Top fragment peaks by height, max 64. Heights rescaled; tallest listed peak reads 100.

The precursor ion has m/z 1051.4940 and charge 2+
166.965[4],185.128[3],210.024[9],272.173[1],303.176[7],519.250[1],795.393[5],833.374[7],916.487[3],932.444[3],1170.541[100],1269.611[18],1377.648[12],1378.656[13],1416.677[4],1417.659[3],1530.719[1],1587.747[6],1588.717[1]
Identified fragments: 1170.541 = y10, 1269.611 = y11, 833.374 = b9, 303.176 = y3, 1587.747 = y14, 795.393 = y7, 1416.677 = y12, 185.128 = b2, 932.444 = b10, 519.250 = y5, 1530.719 = y13
Candidates:
- ALADGSGNFVPYDLYTDAGR: very likely
Elemental formula: C93H136N24O32 | Cleavages seen: 9 of 19 | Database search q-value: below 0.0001 | Protein match: Type 1 pili subunit CsuA/B protein (PP_2359, Q88KD1) | Position in protein: 109-128 | Protein's organism: Pseudomonas putida | Measured neutral mass: 2100.973 Da

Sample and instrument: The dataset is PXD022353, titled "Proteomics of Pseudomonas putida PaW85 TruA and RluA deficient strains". Species: Pseudomonas putida KT2440. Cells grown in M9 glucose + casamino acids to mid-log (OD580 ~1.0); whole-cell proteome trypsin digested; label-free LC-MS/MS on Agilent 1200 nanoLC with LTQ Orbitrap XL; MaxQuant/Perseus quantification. The sample: strain: PaW85 (KT2440 isogenic); material: whole cells; genotype: wild type; medium: M9 glucose + casamino acids; time: mid-log phase. The peptides come from proteins digested with trypsin. The mass spectrometer used for acquisition was LTQ Orbitrap XL.